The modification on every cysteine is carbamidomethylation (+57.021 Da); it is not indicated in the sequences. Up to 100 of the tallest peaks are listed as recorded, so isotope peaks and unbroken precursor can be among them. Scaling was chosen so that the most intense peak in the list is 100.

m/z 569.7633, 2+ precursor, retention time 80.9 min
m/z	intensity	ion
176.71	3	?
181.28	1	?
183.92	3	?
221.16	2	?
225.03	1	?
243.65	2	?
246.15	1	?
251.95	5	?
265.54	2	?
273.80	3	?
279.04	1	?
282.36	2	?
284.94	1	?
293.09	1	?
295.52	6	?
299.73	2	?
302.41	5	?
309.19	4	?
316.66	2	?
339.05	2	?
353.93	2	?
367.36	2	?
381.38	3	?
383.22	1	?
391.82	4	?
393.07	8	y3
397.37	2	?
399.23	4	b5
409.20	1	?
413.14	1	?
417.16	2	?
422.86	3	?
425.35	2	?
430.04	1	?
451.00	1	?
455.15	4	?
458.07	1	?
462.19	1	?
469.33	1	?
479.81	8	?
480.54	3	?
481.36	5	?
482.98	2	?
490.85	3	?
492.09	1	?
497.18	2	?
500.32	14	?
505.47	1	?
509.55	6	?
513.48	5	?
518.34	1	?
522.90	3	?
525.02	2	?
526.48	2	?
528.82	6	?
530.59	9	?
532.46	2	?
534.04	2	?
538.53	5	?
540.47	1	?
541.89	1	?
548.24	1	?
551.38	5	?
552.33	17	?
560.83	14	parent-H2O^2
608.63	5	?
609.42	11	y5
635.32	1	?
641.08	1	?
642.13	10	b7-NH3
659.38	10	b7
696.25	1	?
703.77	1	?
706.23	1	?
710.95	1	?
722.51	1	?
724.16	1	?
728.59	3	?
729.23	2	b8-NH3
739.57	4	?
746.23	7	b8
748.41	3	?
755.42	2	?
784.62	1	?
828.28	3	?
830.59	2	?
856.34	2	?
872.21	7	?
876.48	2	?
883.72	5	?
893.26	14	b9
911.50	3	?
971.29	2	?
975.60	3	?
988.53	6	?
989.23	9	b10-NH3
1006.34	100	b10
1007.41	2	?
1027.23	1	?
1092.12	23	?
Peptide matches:
  GGLGNMESFIN: confident
PTMs: none
Elemental formula: C48H75N13O17S
Precursor error: -0.4 ppm
From protein: Major ampullate spidroin 3B variant 1 (MaSp3B1, A0A8X6QY90)
Neutral mass: 1137.512 Da
Peptide ends: one end was not made by the enzyme
Residues the ladder does not order: G1-N5

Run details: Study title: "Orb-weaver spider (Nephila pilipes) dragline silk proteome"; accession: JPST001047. This one is from Nephila pilipes. Recorded for this sample: material: dragline silk. The enzyme used for digestion was trypsin. These spectra were measured on LTQ Orbitrap. Expect fragment mass errors of up to 0.5 m/z.